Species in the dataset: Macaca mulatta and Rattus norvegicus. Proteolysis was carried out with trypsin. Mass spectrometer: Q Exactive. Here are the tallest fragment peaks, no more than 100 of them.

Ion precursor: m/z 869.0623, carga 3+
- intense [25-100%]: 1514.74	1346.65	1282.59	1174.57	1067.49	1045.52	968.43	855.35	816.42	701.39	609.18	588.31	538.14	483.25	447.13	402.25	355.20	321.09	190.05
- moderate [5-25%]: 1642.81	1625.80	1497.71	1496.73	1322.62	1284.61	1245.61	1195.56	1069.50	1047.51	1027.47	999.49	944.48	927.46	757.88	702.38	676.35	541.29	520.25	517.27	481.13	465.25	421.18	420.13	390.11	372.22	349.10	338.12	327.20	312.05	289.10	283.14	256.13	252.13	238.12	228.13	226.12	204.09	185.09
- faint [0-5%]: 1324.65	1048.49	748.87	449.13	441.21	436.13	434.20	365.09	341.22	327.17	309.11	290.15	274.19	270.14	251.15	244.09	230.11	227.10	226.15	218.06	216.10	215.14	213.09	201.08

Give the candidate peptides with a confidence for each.
[Acetyl]-M[Oxidation]MC[Carbamidomethyl]GAPSAVQPATAETQDIADQVR (90%) or [Acetyl]-MM[Oxidation]C[Carbamidomethyl]GAPSAVQPATAETQDIADQVR (10%)
Too few site-determining ions to place the modification firmly.

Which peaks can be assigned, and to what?
185.09 internal PS, 190.05 b(1)+, 201.08 internal AE, 216.10 internal QD-CO, 218.06 internal C[Carbamidomethyl]G, 226.12 internal QP, 228.13 internal VQ, 230.11 internal TQ, 238.12 internal APS-H2O, 244.09 internal QD, 252.13 internal PAT-H2O, 256.13 internal APS, 270.14 internal PAT, 274.19 y(2)+, 289.10 internal C[Carbamidomethyl]GA, 321.09 b(2)+, 327.17 internal APSA, 349.10 internal MC[Carbamidomethyl]G, 355.20 internal PSAV, 402.25 y(3)+, 420.13 internal MC[Carbamidomethyl]GA, 481.13 b(3)+, 483.25 internal PSAVQ, 517.27 y(4)+, 538.14 b(4)+, 588.31 y(5)+, 609.18 b(5)+, 701.39 y(6)+, 748.87 y(14)-H2O++, 757.88 y(14)++, 816.42 y(7)+, 927.46 y(8)-NH3+, 944.48 y(8)+, 1045.52 y(9)+, 1174.57 y(10)+, 1245.61 y(11)+, 1346.65 y(12)+, 1496.73 y(14)-H2O+, 1497.71 y(14)-NH3+, 1514.74 y(14)+, 1625.80 y(15)-NH3+, 1642.81 y(15)+